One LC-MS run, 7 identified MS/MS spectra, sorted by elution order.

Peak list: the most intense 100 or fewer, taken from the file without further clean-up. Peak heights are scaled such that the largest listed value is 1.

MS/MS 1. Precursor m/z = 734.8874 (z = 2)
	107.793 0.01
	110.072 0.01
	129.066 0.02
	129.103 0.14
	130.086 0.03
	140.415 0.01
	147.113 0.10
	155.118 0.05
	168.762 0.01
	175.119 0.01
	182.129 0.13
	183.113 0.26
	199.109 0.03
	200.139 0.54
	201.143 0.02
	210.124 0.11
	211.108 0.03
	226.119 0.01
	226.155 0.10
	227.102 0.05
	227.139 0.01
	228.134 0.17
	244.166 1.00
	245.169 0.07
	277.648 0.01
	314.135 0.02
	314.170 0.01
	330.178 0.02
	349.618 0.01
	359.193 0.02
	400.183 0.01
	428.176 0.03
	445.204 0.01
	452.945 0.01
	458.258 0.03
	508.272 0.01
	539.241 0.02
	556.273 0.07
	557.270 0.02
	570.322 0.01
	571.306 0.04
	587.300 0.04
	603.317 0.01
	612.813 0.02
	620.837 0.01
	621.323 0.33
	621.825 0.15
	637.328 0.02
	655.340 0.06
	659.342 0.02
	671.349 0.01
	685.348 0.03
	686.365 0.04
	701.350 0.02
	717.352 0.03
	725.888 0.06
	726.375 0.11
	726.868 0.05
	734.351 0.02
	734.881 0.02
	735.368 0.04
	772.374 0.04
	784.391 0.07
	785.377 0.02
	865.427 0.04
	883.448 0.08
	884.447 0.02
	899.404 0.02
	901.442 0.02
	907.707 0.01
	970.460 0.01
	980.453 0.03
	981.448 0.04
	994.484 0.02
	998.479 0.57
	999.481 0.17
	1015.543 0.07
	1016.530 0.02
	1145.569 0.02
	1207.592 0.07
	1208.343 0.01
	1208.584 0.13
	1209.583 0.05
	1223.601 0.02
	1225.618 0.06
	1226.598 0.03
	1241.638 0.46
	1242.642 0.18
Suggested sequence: QVPESNKVEVDPK
Chance of being right: 99%
Chemical formula: C63H105N17O23 | Theoretical neutral mass: 1467.7569 Da
Identified fragments:
* 129.103 = y(1)-H2O
* 130.086 = y(1)-NH3
* 147.113 = y(1)
* 199.109 = internal PE-CO
* 200.139 = a(2)
* 201.143 = a(2) iso1
* 210.124 = b(2)-H2O
* 211.108 = b(2)-NH3
* 226.155 = y(2)-H2O
* 227.102 = internal PE
* 227.139 = y(2)-NH3
* 228.134 = b(2)
* 244.166 = y(2)
* 245.169 = y(2) iso1
* 314.135 = internal PES
* 330.178 = internal SNK
* 359.193 = y(3)
* 428.176 = internal PESN
* 458.258 = y(4)
* 508.272 = y(9)^2+
* 556.273 = internal PESNK
* 587.300 = y(5)
* 612.813 = y(11)-NH3^2+
* 621.323 = y(11)^2+
* 621.825 = y(11)^2+ iso1
* 655.340 = internal PESNKV
* 725.888 = p-H2O^2+
* 726.375 = p-NH3^2+
* 734.881 = p^2+
* 994.484 = b(9)-NH3
* 1015.543 = y(9)
* 1207.592 = b(11)-H2O
* 1208.584 = b(11)-NH3
* 1209.583 = b(11)-NH3 iso1
* 1225.618 = b(11)
* 1241.638 = y(11)
* 1242.642 = y(11) iso1

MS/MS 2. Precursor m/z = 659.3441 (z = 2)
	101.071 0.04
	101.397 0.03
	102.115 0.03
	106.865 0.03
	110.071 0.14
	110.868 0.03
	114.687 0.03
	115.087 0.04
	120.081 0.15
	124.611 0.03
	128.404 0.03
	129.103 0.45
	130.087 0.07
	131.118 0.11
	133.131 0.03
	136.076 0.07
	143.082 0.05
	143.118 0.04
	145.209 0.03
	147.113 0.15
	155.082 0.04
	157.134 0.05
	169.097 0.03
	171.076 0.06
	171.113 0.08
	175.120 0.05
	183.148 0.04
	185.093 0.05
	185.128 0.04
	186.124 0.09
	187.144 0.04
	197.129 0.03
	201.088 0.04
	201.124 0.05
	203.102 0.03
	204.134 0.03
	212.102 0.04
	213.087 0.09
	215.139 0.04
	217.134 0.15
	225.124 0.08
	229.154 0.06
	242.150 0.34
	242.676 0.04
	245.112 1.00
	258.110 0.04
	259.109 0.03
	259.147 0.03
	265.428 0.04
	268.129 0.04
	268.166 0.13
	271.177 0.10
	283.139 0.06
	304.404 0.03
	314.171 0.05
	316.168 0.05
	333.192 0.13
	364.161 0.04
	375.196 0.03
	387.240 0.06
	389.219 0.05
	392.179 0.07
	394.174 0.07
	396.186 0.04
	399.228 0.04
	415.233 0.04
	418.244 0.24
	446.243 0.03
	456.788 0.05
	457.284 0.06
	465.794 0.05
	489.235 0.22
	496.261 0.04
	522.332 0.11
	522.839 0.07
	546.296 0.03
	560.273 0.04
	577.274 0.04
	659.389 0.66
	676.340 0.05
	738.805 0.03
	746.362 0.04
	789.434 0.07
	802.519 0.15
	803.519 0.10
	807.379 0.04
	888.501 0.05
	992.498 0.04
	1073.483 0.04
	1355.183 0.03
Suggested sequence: EAGATVIVNVC[+57.0215]GK
Chance of being right: 90%
Chemical formula: C55H96N16O19S | Theoretical neutral mass: 1316.6758 Da
Identified fragments:
* 129.103 = y(1)-H2O
* 130.087 = y(1)-NH3
* 147.113 = y(1)
* 186.124 = y(2)-H2O
* 201.088 = b(2)
* 204.134 = y(2)
* 258.110 = b(3)
* 364.161 = y(3)
* 577.274 = y(5)
* 676.340 = y(6)
* 789.434 = y(7)
* 888.501 = y(8)

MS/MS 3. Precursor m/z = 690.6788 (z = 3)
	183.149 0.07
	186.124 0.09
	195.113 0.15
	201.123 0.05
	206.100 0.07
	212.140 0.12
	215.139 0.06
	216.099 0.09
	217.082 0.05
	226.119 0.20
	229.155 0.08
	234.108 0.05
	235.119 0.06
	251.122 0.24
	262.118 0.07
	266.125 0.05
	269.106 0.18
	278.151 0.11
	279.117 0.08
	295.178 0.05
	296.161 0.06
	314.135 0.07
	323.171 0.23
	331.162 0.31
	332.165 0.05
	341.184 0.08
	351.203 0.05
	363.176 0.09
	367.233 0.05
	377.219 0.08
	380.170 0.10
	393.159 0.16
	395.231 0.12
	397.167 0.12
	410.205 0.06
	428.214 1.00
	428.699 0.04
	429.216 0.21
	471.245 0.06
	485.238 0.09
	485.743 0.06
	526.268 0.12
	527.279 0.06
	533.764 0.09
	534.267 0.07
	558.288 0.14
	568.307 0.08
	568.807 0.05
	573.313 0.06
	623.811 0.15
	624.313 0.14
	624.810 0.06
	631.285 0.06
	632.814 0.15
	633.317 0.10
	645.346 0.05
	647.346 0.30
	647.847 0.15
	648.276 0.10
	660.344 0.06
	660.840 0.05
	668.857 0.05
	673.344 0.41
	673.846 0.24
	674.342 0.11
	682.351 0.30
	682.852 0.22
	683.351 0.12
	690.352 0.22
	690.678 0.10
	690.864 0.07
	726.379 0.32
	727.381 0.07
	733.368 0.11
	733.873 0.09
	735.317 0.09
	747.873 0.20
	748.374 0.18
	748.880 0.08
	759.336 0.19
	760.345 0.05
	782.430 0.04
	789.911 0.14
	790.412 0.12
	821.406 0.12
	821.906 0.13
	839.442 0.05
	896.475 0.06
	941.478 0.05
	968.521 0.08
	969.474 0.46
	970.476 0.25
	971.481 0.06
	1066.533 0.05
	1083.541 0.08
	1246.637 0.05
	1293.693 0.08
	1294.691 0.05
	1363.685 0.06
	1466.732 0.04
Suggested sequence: MFNVLGDPIDNKPAPENAK
Chance of being right: 90%
Chemical formula: C91H144N24O29S | Theoretical neutral mass: 2069.0252 Da
Identified fragments:
* 201.123 = y(2)-NH3
* 251.122 = a(2)
* 279.117 = b(2)
* 393.159 = b(3)
* 533.764 = y(10)-NH3^2+
* 534.267 = y(10)-NH3^2+ iso1
* 558.288 = y(5)
* 568.307 = internal PIDNK
* 647.346 = y(12)^2+
* 647.847 = y(12)^2+ iso1
* 690.678 = p^3+
* 726.379 = y(7)
* 727.381 = y(7) iso1
* 733.368 = y(14)^2+
* 733.873 = y(14)^2+ iso1
* 747.873 = b(14)-H2O^2+
* 748.374 = b(14)-H2O^2+ iso1
* 748.880 = b(14)-H2O^2+ iso2
* 789.911 = y(15)^2+
* 790.412 = y(15)^2+ iso1
* 839.442 = y(16)^2+
* 896.475 = y(17)^2+
* 968.521 = y(9)
* 969.474 = b(9)-H2O
* 970.476 = b(9)-H2O iso1
* 971.481 = b(9)-H2O iso2
* 1066.533 = y(10)-NH3
* 1083.541 = y(10)
* 1293.693 = y(12)
* 1294.691 = y(12) iso1

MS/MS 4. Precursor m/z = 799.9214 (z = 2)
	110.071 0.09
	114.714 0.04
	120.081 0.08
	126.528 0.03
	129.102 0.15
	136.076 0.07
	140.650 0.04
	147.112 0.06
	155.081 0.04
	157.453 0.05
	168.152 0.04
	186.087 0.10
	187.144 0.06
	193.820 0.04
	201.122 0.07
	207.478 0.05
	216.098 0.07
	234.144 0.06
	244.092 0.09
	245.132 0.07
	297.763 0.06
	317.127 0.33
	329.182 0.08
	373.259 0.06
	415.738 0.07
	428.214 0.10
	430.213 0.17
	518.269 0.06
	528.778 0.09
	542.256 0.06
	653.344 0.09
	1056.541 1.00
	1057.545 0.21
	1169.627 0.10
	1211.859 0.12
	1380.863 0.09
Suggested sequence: ANMIIPQLAENQTR
Chance of being right: 90%
Chemical formula: C67H115N21O22S | Theoretical neutral mass: 1597.8246 Da
Identified fragments:
* 186.087 = b(2)
* 216.098 = internal EN-CO
* 244.092 = internal EN
* 245.132 = internal MI
* 317.127 = b(3)
* 428.214 = internal LAEN
* 430.213 = b(4)
* 518.269 = y(4)
* 528.778 = y(9)^2+
* 1056.541 = y(9)
* 1057.545 = y(9) iso1
* 1169.627 = y(10)

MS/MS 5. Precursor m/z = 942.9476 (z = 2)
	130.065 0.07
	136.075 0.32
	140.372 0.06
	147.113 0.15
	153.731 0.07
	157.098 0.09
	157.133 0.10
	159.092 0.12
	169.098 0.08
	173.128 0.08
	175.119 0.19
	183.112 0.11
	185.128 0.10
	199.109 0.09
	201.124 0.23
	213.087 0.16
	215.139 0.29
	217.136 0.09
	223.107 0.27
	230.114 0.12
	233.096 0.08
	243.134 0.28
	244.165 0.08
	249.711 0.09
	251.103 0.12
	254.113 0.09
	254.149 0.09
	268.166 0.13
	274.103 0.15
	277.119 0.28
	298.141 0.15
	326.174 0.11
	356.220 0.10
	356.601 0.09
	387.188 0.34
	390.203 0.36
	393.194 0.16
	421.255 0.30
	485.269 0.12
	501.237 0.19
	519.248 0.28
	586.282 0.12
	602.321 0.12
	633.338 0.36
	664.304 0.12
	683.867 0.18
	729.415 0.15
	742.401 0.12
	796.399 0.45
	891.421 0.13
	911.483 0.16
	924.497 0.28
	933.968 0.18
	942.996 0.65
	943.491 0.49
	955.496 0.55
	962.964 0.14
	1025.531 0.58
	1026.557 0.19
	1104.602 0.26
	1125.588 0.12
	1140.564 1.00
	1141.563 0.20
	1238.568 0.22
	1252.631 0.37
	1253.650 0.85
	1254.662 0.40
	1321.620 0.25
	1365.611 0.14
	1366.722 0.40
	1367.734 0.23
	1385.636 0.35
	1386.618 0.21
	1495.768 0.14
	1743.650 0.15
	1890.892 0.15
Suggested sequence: LSADIFDMTLNVGDM[+15.9949]AR
Chance of being right: 90%
Chemical formula: C79H129N21O28S2 | Theoretical neutral mass: 1883.8757 Da
Identified fragments:
* 173.128 = a(2)
* 175.119 = y(1)
* 183.112 = b(2)-H2O
* 201.124 = b(2)
* 244.165 = a(3)
* 254.149 = b(3)-H2O
* 387.188 = b(4)
* 393.194 = y(3)
* 664.304 = y(6)
* 891.421 = y(8)
* 1238.568 = y(11)
* 1321.620 = y(12)-CH4SO
* 1385.636 = y(12)

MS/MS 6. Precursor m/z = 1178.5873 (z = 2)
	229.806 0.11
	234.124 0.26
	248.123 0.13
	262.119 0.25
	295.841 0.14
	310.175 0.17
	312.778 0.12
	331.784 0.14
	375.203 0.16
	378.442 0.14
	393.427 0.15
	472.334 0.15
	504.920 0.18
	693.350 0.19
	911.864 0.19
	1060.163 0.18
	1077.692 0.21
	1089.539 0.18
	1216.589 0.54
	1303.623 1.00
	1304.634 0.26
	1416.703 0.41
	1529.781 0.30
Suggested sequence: NFLSSDYLISPSEFMTTIYK
Chance of being right: 90%
Chemical formula: C109H162N22O34S | Theoretical neutral mass: 2355.1345 Da
Identified fragments:
* 234.124 = a(2)
* 262.119 = b(2)
* 310.175 = y(2)
* 375.203 = b(3)
* 1216.589 = y(10)
* 1303.623 = y(11)
* 1304.634 = y(11) iso1
* 1416.703 = y(12)
* 1529.781 = y(13)

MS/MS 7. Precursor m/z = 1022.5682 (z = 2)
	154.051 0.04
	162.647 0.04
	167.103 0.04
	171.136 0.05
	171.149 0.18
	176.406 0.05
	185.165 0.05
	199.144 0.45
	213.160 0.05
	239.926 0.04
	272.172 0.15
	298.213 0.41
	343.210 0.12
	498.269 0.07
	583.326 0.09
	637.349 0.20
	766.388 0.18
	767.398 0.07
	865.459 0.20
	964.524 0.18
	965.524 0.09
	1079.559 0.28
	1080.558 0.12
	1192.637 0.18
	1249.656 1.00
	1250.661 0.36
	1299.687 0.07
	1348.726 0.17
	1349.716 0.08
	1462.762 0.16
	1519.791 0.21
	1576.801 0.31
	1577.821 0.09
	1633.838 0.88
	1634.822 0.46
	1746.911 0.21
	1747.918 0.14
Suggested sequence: VVVIGGGNVGLDVVEFFAPR
Chance of being right: 99%
Chemical formula: C95H150N24O26 | Theoretical neutral mass: 2043.1153 Da
Identified fragments:
* 171.149 = a(2)
* 185.165 = internal VI-CO
* 199.144 = b(2)
* 213.160 = internal VI
* 272.172 = y(2)
* 298.213 = b(3)
* 343.210 = y(3)
* 637.349 = y(5)
* 766.388 = y(6)
* 767.398 = y(6) iso1
* 865.459 = y(7)
* 964.524 = y(8)
* 965.524 = y(8) iso1
* 1079.559 = y(9)
* 1080.558 = y(9) iso1
* 1192.637 = y(10)
* 1249.656 = y(11)
* 1250.661 = y(11) iso1
* 1348.726 = y(12)
* 1462.762 = y(13)
* 1519.791 = y(14)
* 1576.801 = y(15)
* 1633.838 = y(16)
* 1746.911 = y(17)
* 1747.918 = y(17) iso1

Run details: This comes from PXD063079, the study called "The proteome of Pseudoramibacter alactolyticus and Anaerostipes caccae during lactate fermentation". The study's record names Anaerostipes caccae and Pseudoramibacter alactolyticus. Experimental condition: material: cells; time: mid-exponential phase. enzyme=trypsin. MS/MS on Q Exactive, fragmentation by HCD.